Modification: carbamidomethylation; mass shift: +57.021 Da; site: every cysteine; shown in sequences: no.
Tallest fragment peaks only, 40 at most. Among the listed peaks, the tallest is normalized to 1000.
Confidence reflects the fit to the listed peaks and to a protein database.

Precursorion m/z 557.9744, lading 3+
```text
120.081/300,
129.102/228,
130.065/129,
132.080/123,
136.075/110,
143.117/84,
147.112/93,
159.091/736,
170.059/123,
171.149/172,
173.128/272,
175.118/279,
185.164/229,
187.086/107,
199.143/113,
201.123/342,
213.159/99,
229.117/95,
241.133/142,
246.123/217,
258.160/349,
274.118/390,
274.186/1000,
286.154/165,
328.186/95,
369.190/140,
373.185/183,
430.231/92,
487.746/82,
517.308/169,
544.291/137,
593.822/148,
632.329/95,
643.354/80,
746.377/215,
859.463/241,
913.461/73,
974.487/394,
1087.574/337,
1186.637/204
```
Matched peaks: [(175.118, "y1 +R"), (274.186, "y2 +V"), (517.308, "y4 +KD"), (632.329, "y5 +D"), (746.377, "y6 +N"), (859.463, "y7 +I"), (430.231, "y7^2+"), (974.487, "y8 +D"), (487.746, "y8^2+"), (1087.574, "y9 +L"), (544.291, "y9^2+"), (1186.637, "y10 +V"), (593.822, "y10^2+"), (643.354, "y11^2+ +V"), (201.123, "b2 +IS"), (369.190, "b3-18"), (173.128, "a2"), (171.149, "internal VV-28"), (185.164, "internal VL-28"), (199.143, "internal VV"), (213.159, "internal VL"), (229.117, "internal LD"), (246.123, "internal SW-28"), (258.160, "internal WV-28"), (274.118, "internal SW"), (286.154, "internal WV"), (328.186, "internal VLD"), (373.185, "internal SWV"), (159.091, "imm. W")]
Candidate: ISWVVLDINDKDVR (confidence 99%)
Calculated mass: 1670.8992 Da; Backbone bonds with an ion: 11 of 13; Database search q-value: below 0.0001; Precursor neutral mass: 1670.901 Da; Residues the ladder does not order: I1-S2, K11-D12

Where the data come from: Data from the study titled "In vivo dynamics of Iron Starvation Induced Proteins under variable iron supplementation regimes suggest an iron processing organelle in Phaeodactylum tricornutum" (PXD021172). Organism(s): Phaeodactylum tricornutum. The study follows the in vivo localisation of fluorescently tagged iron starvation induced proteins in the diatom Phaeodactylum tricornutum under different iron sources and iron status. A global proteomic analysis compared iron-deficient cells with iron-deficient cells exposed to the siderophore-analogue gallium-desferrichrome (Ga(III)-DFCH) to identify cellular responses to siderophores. Protein cleavage by trypsin. The mass spectrometer used for acquisition was Q Exactive Plus.